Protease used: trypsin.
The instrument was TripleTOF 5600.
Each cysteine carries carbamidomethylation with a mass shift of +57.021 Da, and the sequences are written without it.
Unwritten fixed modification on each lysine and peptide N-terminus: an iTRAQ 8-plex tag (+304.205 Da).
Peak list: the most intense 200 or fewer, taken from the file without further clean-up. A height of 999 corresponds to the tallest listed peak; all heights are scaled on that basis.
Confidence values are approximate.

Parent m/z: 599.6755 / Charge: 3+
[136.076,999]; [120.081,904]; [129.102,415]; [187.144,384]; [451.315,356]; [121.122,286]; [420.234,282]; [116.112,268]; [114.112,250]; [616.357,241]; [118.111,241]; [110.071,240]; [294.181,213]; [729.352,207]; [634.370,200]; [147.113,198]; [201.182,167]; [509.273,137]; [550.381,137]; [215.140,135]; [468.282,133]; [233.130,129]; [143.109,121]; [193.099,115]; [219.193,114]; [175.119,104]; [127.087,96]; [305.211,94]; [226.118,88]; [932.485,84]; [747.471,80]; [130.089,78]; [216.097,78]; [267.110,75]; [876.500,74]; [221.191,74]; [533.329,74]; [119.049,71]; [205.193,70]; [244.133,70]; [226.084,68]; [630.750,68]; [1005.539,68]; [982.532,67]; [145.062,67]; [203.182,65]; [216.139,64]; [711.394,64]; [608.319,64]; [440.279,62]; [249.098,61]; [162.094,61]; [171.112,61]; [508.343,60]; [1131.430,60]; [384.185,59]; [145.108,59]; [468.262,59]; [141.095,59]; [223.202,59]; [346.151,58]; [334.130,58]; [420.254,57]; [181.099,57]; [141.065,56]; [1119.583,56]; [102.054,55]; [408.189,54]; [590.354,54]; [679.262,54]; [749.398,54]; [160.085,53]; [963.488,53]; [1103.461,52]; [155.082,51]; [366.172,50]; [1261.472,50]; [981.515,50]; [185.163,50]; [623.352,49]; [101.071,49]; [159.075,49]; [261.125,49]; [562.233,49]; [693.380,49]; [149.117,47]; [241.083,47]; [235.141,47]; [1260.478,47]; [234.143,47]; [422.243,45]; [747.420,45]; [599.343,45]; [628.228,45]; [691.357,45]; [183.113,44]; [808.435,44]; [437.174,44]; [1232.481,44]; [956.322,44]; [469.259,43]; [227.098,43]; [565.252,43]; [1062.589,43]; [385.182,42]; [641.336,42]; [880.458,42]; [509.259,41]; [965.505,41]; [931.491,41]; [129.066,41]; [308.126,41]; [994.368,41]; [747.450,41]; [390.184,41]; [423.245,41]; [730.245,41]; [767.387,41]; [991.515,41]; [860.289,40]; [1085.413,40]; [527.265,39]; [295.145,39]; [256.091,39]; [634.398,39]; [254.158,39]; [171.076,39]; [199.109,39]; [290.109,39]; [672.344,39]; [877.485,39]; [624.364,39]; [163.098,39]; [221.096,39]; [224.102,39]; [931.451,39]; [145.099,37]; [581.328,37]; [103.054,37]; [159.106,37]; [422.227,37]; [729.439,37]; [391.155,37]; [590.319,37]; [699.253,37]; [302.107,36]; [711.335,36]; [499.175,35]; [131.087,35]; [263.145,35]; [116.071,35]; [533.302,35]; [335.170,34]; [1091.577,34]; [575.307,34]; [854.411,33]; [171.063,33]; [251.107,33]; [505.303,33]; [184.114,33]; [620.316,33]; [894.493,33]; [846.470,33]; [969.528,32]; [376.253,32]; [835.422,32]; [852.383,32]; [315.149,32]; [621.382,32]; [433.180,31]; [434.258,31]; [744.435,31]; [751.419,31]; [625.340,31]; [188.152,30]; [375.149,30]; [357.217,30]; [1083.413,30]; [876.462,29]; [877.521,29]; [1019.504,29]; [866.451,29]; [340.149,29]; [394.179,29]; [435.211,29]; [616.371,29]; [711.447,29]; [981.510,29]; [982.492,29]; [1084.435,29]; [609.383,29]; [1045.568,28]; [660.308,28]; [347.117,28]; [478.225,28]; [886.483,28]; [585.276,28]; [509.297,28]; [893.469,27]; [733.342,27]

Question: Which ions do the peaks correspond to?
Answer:
- 451.315: y1
- 550.381: y2
- 420.234: b1
- 533.329: b2
- 634.370: b3
- 747.450: b4
- 876.500: b5
- 1005.539: b6
- 1119.583: b7
- 616.357: b3-H2O
- 729.439: b4-H2O
- 101.071: immonium Q
- 102.054: immonium E
- 305.211: whole tag
- 114.112: reporter ion
- 116.112: reporter ion
- 118.111: reporter ion
- 121.122: reporter ion

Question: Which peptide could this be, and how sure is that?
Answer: DLTLEENQVK
How sure: confident

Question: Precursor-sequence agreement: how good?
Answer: Referenced to the computed m/z of 599.6786, the error is -5.2 ppm.